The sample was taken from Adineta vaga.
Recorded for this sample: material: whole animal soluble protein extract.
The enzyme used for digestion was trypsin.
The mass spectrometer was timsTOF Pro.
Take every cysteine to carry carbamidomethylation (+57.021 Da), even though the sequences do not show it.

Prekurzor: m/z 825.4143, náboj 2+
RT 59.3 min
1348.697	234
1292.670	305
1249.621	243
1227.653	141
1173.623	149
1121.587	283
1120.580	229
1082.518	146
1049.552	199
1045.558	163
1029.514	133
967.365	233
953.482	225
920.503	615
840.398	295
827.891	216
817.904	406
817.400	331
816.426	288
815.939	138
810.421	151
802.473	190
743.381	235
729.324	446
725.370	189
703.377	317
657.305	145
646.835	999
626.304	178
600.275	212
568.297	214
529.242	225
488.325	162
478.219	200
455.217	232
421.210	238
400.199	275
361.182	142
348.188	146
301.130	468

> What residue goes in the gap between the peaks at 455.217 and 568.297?
The residue mass of leucine or isoleucine (L/I) is 113.084, which matches the gap of 113.080.

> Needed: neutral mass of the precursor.
1648.814 Da = 2 × (m/z − 1.00728).

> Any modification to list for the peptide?
None.

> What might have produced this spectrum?
DELPIEIDVGQEHR (confidence 99%)

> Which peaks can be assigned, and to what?
y11++ (646.835), y12++ (703.377), y11 (1292.670), y7 (840.398), b4 (455.217), y8 (953.482), b5 (568.297), y6 (725.370), y5 (626.304), b7 (810.421), y9 (1082.518)

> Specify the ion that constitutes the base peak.
At m/z 646.835: y11++, corresponding to the last 11 residues (PIEIDVGQEHR), charge 2+.

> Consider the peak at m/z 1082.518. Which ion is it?
m/z 1082.518 is assigned as y9, that is, the last 9 residues (EIDVGQEHR), charge 1+.

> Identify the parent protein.
Selenide, water dikinase (XAT740_LOCUS25413, A0A814YX64, Adineta ricciae), residues 313 to 326 (other genes whose proteins hold it: 20).

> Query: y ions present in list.
y5, y6, y7, y8, y9, y11 and y12.